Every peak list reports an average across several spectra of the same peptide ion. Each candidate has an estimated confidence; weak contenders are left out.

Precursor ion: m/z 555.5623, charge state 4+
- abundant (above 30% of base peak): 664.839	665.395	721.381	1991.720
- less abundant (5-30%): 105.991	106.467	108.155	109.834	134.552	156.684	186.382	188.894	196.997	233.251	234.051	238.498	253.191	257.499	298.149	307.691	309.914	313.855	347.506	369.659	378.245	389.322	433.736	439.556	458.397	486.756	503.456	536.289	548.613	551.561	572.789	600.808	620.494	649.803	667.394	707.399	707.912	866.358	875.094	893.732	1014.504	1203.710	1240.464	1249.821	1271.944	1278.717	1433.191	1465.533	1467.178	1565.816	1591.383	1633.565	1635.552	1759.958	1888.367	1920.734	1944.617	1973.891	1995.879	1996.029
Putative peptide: (itraq4)-GGSHVNYIVEQLLSSLSK(itraq4)
Posterior probability: 90%
Mods: an iTRAQ 4-plex tag on the N-terminus and an iTRAQ 4-plex tag on K18 | Molecular formula: C93[13C]6H163N25[15N]2O30 | Share of listed intensity explained: 23% | Cleavages seen: 7 of 17
Peaks accounted for: 378.245 is y2, 665.395 is y5, 486.756 is b8++, 536.289 is b9++, 600.808 is b10++, 664.839 is b11++, 721.381 is b12++

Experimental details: The sample originates from Plasmodium falciparum. The technique used to fragment the peptides was HCD.